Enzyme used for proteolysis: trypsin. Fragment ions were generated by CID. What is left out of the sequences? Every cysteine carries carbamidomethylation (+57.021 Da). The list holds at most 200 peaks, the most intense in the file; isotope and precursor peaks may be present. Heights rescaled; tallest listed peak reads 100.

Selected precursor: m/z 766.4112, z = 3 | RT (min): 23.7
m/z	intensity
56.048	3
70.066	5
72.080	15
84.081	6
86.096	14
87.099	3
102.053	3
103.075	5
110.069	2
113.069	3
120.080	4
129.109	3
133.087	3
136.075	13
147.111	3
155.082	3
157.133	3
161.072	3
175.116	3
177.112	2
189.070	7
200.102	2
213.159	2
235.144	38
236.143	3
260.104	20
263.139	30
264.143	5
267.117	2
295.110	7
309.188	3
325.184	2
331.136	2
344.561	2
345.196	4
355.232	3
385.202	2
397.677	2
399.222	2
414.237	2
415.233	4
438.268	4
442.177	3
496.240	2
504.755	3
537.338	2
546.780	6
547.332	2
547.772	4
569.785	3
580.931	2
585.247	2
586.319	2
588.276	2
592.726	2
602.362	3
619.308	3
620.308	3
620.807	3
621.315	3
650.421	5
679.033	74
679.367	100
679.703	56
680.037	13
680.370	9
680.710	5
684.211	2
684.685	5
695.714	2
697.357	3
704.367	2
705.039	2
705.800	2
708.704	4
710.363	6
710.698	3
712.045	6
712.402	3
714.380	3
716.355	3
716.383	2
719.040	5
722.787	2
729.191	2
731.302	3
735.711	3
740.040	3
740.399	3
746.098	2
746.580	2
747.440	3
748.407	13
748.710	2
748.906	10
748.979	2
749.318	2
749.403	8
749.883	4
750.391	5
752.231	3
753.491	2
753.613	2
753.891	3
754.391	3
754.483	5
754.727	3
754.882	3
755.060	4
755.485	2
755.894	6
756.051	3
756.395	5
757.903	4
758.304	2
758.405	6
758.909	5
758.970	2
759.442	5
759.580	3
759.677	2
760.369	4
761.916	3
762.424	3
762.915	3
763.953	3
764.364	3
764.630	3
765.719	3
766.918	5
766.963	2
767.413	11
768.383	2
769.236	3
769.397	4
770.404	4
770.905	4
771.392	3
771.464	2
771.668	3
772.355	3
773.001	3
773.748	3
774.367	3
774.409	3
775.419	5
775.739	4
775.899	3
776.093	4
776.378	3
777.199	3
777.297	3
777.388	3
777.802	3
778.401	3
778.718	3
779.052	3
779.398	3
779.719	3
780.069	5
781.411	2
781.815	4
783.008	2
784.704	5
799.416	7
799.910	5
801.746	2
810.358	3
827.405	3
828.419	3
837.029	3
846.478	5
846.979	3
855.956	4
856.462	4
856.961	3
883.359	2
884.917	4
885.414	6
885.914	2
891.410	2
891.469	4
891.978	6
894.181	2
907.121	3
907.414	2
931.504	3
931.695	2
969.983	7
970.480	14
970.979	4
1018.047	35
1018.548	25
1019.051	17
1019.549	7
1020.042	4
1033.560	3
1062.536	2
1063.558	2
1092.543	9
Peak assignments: 175.12: y_1 +R; 547.77: y_9++; 749.88: y_13++; 799.42: y_14++ +V; 855.96: y_15++ +L; 891.47: y_16++ +A; 1018.05: y_19++ +PGV; 679.03: y_19+++; 263.14: b_2 +YV; 770.91: b_15++; 761.92: b_15-H2O++; 235.14: a_2; 325.18: internal PGVA; 438.27: internal PGVAL; 537.34: internal PGVALV; 70.07: imm(P); 72.08: imm(V); 86.10: imm(L/I); 110.07: imm(H); 120.08: imm(F); 136.08: imm(Y); 87.10: imm(L/I) 13C; 264.14: b_2 13C; 679.37: y_19+++ 13C; 679.70: y_19+++ 13C2; 680.04: y_19+++ 13C3; 750.39: y_13++ 13C; 762.42: b_15-H2O++ 13C; 856.46: y_15++ 13C; 856.96: y_15++ 13C2; 891.98: y_16++ 13C; 1018.55: y_19++ 13C; 1019.05: y_19++ 13C2; 1019.55: y_19++ 13C3
First choice: YVPGVALVLGFSEAHQRNPSR
Reliability: fairly high
Elemental formula: C103H161N31O29 | Calculated mass: 2296.2076 Da | Precursor error: +1.8 ppm | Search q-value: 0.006